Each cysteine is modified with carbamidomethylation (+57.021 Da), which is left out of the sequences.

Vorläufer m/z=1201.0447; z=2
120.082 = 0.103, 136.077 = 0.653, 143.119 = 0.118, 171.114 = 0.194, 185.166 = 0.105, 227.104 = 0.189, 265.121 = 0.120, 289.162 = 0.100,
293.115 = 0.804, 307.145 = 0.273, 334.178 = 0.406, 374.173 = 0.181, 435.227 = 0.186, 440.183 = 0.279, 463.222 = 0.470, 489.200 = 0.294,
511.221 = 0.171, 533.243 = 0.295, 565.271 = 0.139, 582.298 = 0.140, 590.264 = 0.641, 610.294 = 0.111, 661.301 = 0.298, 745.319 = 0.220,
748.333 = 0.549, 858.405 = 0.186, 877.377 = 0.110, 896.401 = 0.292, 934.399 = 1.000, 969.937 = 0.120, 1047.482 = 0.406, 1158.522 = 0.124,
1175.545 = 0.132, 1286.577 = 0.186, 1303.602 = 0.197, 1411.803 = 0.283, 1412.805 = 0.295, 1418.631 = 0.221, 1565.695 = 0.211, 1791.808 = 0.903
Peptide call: AVYEFPEFDQQIGESAGPECK (confidence 99%)
Elemental formula: C106H153N25O37S
Matched intensity: 89%
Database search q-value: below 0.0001
Explained peaks:
934.399: y9
1791.808: y16
293.115: internal YE
136.077: imm Y
590.264: y5
748.333: y7
463.222: b4
334.178: b3
1047.482: y10
661.301: y6
533.243: y4
489.200: internal PEFD
896.401: y16²⁺
440.183: internal YEF
307.145: y2
1418.631: y13
745.319: internal PEFDQQ
1565.695: y14
1303.602: y12
171.114: b2
227.104: internal PE
1286.577: y12-NH3
435.227: a4
374.173: internal EFP
582.298: a5
1175.545: y11
1158.522: y11-NH3
265.121: internal YE-CO
969.937: y17²⁺
143.119: a2
610.294: b5
877.377: y8
120.082: imm F

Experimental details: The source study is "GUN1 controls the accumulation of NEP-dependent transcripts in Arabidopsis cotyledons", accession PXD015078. The origin of the sample is Arabidopsis thaliana. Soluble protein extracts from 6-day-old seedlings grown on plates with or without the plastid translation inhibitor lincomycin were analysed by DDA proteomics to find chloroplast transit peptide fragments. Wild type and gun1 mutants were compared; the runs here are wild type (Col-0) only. Conditions of this sample: strain: Col-0; genotype: wild type; material: seedlings (cotyledons); treatment: lincomycin; time: 6 days after sowing; extract: soluble protein fraction. The enzyme used for digestion was trypsin. MS used: Q Exactive.